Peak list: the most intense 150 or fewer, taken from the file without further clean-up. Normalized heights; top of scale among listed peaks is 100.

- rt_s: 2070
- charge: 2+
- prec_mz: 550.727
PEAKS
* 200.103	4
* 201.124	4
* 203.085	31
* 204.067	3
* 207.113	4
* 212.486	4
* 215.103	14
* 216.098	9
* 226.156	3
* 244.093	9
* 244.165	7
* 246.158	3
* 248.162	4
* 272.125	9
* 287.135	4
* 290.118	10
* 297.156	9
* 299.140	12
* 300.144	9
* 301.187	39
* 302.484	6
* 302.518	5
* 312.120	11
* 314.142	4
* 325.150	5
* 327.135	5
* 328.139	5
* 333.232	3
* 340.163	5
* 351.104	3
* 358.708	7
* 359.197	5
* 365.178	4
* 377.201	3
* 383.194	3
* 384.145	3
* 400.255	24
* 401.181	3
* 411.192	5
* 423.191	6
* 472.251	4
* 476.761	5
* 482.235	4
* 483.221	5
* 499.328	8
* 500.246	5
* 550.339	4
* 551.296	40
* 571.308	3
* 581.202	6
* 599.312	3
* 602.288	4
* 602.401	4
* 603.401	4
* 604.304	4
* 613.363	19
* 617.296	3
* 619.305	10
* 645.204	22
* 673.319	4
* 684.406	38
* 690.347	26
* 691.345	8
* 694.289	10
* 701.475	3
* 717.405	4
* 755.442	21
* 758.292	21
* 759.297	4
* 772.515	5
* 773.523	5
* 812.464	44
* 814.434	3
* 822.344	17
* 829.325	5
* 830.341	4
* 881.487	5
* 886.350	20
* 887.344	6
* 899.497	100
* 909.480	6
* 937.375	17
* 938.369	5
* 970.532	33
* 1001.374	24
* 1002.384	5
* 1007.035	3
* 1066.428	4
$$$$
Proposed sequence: VDGALC(+119.00)M(+15.99)EK
Confidence: 90%
Other possibilities: none in contention
Share of listed intensity explained: 20%
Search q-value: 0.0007
Source protein: Hemopexin (HPX, P02790)
Location: 403-411
Taxon: Homo sapiens
Precursor neutral mass: 1099.439 Da
Annotated peaks: 215.10 is b2, 272.13 is b3, 325.15 is b4-H2O, 423.19 is y3, 645.20 is y4, 694.29 is y5-CH4SO, 758.29 is y5, 759.30 is y5 iso1, 822.34 is y7-CH4SO, 829.33 is y6, 886.35 is y7, 937.38 is y8-CH4SO, 1001.37 is y8, 1002.38 is y8 iso1

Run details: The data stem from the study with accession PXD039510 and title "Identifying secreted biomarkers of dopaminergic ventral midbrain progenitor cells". The biological material was derived from Homo sapiens. The sample: method: label-free LC-MS/MS, Q Exactive HF-X. Protease used: trypsin. For these spectra the fragmentation method was HCD.